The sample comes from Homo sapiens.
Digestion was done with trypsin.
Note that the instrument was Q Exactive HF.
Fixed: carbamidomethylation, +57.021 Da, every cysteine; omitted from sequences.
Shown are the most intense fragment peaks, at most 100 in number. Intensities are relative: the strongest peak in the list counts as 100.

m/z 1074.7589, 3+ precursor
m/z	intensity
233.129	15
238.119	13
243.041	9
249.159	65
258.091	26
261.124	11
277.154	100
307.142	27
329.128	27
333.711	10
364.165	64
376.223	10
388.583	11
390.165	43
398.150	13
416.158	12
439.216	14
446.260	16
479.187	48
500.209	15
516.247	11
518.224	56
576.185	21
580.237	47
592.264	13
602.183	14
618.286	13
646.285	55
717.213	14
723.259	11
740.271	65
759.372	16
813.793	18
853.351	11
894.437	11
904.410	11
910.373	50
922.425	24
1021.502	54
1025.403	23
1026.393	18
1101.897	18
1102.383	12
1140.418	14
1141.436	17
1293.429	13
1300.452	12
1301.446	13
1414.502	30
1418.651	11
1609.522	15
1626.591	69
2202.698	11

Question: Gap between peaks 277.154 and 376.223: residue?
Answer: Gap: 99.069 | Match: valine (V) | Residue mass: 99.068

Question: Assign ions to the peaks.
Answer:
int(PY-CO) 233.129
a2 249.159
int(PC) 258.091
int(PY) 261.124
b2 277.154
y2 307.142
int(APC) 329.128
y3 364.165
b3 376.223
int(PYE) 390.165
int(PCAS) 416.158
y4 479.187
int(PYEQ) 518.224
int(PCASC) 576.185
y5 580.237
int(PDNCD) 602.183
int(PYEQGA) 646.285
int(PDNCDD) 717.213
y6 740.271
y14(2+) 813.793
y7 853.351
y8 910.373
b9 1021.502
y9 1025.403
y10 1140.418
y11 1300.452
y11 iso1 1301.446
y12 1414.502
b13-H2O 1418.651
y14 1626.591

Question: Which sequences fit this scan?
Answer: LYVPYEQGAPCASCPDNCDDGLCTN(deam)GCK (confidence 99%)

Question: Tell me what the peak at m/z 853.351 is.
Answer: The ion y7 accounts for m/z 853.351: the last 7 residues (LCTNGCK), charge 1+.

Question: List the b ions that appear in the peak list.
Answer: b2, b3 and b9.

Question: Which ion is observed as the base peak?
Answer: m/z 277.154 is identified as b2, representing the first 2 residues (LY), charge 1+.